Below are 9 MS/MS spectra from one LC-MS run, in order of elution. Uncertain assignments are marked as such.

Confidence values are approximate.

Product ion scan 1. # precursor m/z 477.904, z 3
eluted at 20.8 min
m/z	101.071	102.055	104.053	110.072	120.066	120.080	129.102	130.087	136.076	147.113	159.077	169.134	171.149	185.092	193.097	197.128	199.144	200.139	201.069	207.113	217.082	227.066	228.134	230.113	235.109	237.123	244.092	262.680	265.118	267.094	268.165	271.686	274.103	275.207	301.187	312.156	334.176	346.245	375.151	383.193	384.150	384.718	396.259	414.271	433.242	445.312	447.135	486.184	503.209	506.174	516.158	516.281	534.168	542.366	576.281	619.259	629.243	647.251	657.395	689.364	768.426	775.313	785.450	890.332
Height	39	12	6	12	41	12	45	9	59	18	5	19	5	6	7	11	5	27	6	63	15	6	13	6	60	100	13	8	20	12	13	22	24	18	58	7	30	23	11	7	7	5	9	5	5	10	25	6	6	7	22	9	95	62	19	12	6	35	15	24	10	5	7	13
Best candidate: M(ox)AMD(-h2o)SLQDPVAKK - 0.55; MAM(ox)D(-h2o)SLQDPVAKK - 0.20; another sequence or form - 0.25
Positional isomers that this scan does not fully resolve.
Matched peaks (top candidate): 101.071 (imm Q) | 104.053 (imm M) | 129.102 (y(1)-18) | 130.087 (y(1)-17) | 147.113 (y(1)) | 201.069 (b(2)-18) | 268.165 (PVA internal) | 271.686 (y(5)^2) | 275.207 (y(2)) | 312.156 (DPV internal) | 346.245 (y(3)) | 383.193 (DPVA internal) | 384.718 (y(7)-17^2) | 396.259 (PVAK internal) | 445.312 (y(4)) | 447.135 (b(4)) | 506.174 (a(5)) | 516.158 (b(5)-18) | 534.168 (b(5)) | 542.366 (y(5)) | 619.259 (a(6)) | 629.243 (b(6)-18) | 647.251 (b(6)) | 657.395 (y(6)) | 768.426 (y(7)-17) | 775.313 (b(7)) | 785.450 (y(7)) | 890.332 (b(8))

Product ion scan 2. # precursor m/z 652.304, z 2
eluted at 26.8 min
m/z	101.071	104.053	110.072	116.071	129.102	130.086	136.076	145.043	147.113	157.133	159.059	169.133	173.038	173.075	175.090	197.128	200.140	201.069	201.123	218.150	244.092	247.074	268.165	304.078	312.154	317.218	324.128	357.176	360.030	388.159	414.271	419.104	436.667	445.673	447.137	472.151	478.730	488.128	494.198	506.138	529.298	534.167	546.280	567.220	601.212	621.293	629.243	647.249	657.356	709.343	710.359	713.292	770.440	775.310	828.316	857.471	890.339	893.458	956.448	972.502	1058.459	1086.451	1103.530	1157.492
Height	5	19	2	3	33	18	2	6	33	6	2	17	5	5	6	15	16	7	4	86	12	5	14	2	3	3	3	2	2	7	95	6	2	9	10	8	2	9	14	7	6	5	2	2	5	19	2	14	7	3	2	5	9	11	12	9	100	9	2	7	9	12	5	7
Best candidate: not identified

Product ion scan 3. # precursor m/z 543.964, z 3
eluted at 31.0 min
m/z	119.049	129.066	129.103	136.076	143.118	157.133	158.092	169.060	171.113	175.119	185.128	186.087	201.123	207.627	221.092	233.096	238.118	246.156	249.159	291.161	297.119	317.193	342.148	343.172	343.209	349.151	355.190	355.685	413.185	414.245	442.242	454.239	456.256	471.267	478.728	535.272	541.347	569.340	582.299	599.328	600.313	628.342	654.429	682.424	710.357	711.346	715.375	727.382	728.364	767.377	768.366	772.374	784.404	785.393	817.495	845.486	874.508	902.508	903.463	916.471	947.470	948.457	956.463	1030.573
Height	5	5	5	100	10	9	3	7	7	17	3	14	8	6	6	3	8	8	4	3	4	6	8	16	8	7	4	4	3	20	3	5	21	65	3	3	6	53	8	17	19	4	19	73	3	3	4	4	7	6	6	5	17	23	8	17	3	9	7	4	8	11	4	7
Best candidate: RADILLYGQQ(deam)GPAAR - 0.75; RADILLYGQQGPAAR selected as M+1 - 0.15; RADILLYGQ(deam)QGPAAR - 0.05
Matched peaks (top candidate): 136.076 (imm Y) | 158.092 (y(1)-17) | 175.119 (y(1)) | 186.087 (GQ internal) | 207.627 (y(4)^2) | 221.092 (YG internal) | 246.156 (y(2)) | 317.193 (y(3)) | 343.172 (b(3)) | 349.151 (YGQ internal) | 414.245 (y(4)) | 454.239 (y(5)-17) | 456.256 (b(4)) | 471.267 (y(5)) | 541.347 (a(5)) | 569.340 (b(5)) | 600.313 (y(6)) | 654.429 (a(6)) | 682.424 (b(6)) | 711.346 (y(7)-17) | 728.364 (y(7)) | 768.366 (y(8)-17) | 785.393 (y(8)) | 817.495 (a(7)) | 845.486 (b(7)) | 874.508 (a(8)) | 902.508 (b(8)) | 948.457 (y(9)) | 1030.573 (b(9))

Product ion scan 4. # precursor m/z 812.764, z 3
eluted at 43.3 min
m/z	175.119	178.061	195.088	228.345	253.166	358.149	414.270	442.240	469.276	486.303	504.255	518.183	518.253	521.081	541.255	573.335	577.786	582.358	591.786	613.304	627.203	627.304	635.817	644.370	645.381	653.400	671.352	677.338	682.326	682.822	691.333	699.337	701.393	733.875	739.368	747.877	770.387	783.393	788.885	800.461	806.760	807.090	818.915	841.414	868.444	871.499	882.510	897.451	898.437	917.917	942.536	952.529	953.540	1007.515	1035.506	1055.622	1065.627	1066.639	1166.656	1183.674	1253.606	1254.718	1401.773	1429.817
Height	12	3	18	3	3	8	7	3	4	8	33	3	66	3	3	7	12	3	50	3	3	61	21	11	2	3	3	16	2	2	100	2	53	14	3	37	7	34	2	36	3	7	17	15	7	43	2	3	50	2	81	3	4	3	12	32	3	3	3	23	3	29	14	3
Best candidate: LRD(cam)ADAAAGHFAQIAAVGASPITR - 0.60; LRDAD(cam)AAAGHFAQIAAVGASPITR - 0.05; (cam)-LRDADAAAGHFAQIAAVGASPITR - 0.05; another sequence or form - 0.30
Positional isomers that this scan does not fully resolve.
Matched peaks (top candidate): 175.119 (y(1)) | 195.088 (GH internal) | 253.166 (b(2)-17) | 442.240 (b(3)) | 469.276 (y(4)-17) | 486.303 (y(4)) | 518.253 (b(10)^2) | 573.335 (y(5)) | 591.786 (b(11)^2) | 627.304 (b(12)^2) | 644.370 (y(6)) | 682.822 (b(13)-17^2) | 691.333 (b(13)^2) | 699.337 (b(6)) | 701.393 (y(7)) | 739.368 (b(14)-17^2) | 747.877 (b(14)^2) | 770.387 (b(7)) | 783.393 (b(15)^2) | 800.461 (y(8)) | 806.760 (parent-18^3) | 807.090 (parent-17^3) | 818.915 (b(16)^2) | 841.414 (b(8)) | 868.444 (b(17)^2) | 871.499 (y(9)) | 898.437 (b(9)) | 942.536 (y(10)) | 1035.506 (b(10)) | 1055.622 (y(11)) | 1166.656 (y(12)-17) | 1183.674 (y(12)) | 1253.606 (b(12)) | 1254.718 (y(13)) | 1401.773 (y(14))

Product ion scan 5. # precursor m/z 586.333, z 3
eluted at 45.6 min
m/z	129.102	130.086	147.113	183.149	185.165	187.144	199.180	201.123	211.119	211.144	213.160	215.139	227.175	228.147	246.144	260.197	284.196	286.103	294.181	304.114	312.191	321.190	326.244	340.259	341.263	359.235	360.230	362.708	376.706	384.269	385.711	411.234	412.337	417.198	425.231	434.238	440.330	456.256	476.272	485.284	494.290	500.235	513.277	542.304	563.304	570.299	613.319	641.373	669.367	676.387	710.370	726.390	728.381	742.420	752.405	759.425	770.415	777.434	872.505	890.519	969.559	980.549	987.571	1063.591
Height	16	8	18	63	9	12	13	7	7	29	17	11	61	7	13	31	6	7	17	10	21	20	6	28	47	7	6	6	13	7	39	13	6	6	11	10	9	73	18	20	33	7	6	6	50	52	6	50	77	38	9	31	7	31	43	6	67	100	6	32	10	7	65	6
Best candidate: ARLN(deam)GGVTPLTLSSELK - 0.98
Molecular formula: C76H133N21O26 | Theoretical neutral mass: 1755.9731 Da | Stretches of unproven order: A1-R2, L3-N4, S14-E15
Matched peaks: 129.102 (y(1)-18) | 130.086 (y(1)-17) | 147.113 (y(1)) | 183.149 (PL-28 internal) | 187.144 (LT-28 internal) | 201.123 (VT internal) | 211.119 (b(2)-17) | 211.144 (PL internal) | 215.139 (LT internal) | 228.147 (b(2)) | 260.197 (y(2)) | 286.103 (SSE-18 internal) | 294.181 (TPL-18 internal) | 304.114 (SSE internal) | 312.191 (TPL internal) | 376.706 (b(8)-18^2) | 385.711 (b(8)^2) | 417.198 (LSSE internal) | 425.231 (b(9)-18^2) | 434.238 (b(9)^2) | 456.256 (b(4)) | 476.272 (y(4)) | 485.284 (y(9)-18^2) | 494.290 (y(9)^2) | 513.277 (b(5)) | 542.304 (a(6)) | 563.304 (y(5)) | 570.299 (b(6)) | 641.373 (a(7)) | 669.367 (b(7)) | 676.387 (y(6)) | 742.420 (a(8)) | 752.405 (b(8)-18) | 759.425 (y(7)-18) | 770.415 (b(8)) | 777.434 (y(7)) | 872.505 (y(8)-18) | 890.519 (y(8)) | 969.559 (y(9)-18) | 980.549 (b(10)) | 987.571 (y(9)) | 1063.591 (b(11)-18)

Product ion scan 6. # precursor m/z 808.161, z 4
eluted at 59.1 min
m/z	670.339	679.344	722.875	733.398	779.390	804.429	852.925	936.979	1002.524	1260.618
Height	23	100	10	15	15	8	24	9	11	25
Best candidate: unknown

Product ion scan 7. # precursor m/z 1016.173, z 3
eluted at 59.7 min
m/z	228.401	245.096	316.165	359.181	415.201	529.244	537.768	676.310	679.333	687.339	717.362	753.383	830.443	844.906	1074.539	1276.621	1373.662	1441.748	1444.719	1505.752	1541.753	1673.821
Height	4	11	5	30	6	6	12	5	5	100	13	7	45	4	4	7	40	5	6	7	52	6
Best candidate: KGMDTLALPM(ox)VANFPAPPTEEASTAIW(ox)R - 0.25; KGMDTLALPM(ox)VANFPAPP(ox)TEEASTAIWR - 0.05; another sequence or form - 0.70
Positional isomers that this scan does not fully resolve.
Matched peaks (top candidate): 245.096 (PM(ox) internal) | 316.165 (IW(ox) internal) | 359.181 (b(7)^2) | 415.201 (PM(ox)VA internal) | 529.244 (PM(ox)VAN internal) | 537.768 (b(10)^2) | 676.310 (PM(ox)VANF internal) | 687.339 (y(12)^2) | 717.362 (b(7)) | 753.383 (b(14)^2) | 830.443 (b(8)) | 844.906 (y(15)^2) | 1074.539 (b(10)) | 1276.621 (y(11)) | 1373.662 (y(12)) | 1441.748 (b(14)-64) | 1444.719 (y(13)) | 1505.752 (b(14)) | 1541.753 (y(14)) | 1673.821 (b(16))

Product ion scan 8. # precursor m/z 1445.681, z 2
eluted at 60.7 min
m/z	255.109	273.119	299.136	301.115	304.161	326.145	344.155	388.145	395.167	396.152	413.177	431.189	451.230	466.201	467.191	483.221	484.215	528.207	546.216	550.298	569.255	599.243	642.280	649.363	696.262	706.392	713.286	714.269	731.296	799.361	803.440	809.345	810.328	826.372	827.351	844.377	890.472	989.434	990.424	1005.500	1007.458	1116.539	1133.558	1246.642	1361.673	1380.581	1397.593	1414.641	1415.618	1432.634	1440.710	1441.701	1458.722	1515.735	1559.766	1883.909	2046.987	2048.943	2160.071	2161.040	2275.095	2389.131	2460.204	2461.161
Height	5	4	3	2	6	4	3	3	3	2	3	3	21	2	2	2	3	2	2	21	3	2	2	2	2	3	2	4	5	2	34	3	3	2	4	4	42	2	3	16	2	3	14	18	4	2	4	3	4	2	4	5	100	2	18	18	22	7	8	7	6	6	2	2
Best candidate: ANSASANDLYN(-nh3)NLTPDLQDSPGVVFER - 0.35; ANSASANDLYNN(-nh3)LTPDLQDSPGVVFER - 0.35; another sequence or form - 0.30
Positional isomers that this scan does not fully resolve.
Matched peaks (top candidate): 255.109 (b(3)-18) | 273.119 (b(3)) | 301.115 (AND internal) | 304.161 (y(2)) | 326.145 (b(4)-18) | 344.155 (b(4)) | 388.145 (SAND internal) | 413.177 (b(5)-18) | 431.189 (b(5)) | 451.230 (y(3)) | 484.215 (b(6)-18) | 550.298 (y(4)) | 569.255 (PDLQD internal) | 599.243 (b(7)-17) | 649.363 (y(5)) | 706.392 (y(6)) | 713.286 (b(8)-18) | 714.269 (b(8)-17) | 731.296 (b(8)) | 803.440 (y(7)) | 826.372 (b(9)-18) | 827.351 (b(9)-17) | 844.377 (b(9)) | 890.472 (y(8)) | 989.434 (b(10)-18) | 990.424 (b(10)-17) | 1005.500 (y(9)) | 1116.539 (y(10)-17) | 1133.558 (y(10)) | 1246.642 (y(11)) | 1361.673 (y(12)) | 1415.618 (b(14)-17) | 1432.634 (b(14)) | 1440.710 (y(13)-18) | 1441.701 (y(13)-17) | 1458.722 (y(13)) | 1559.766 (y(14)) | 1883.909 (y(17)) | 2046.987 (y(18)) | 2160.071 (y(19)) | 2275.095 (y(20)) | 2389.131 (y(21))

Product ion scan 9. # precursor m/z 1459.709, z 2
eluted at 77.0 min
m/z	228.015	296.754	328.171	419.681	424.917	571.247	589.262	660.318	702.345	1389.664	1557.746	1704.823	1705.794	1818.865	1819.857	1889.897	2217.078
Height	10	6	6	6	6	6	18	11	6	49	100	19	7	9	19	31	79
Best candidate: GMDTLALPMVANFPAPPTEEASTAIW(diox)R - 0.30; another sequence or form - 0.70
Matched peaks: 328.171 (PMV internal) | 571.247 (b(6)-18) | 589.262 (b(6)) | 660.318 (PMVANF internal) | 702.345 (b(7)) | 1389.664 (y(12)) | 1557.746 (y(14)) | 1704.823 (y(15)) | 1818.865 (y(16)) | 1819.857 (y(16) M+1) | 1889.897 (y(17)) | 2217.078 (y(20))

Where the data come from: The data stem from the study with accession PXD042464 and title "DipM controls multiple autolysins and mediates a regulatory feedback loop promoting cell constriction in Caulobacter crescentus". Species of origin: Caulobacter vibrioides. enzyme=trypsin. The fragmentation method was HCD, and the measurements were made on Q Exactive Plus.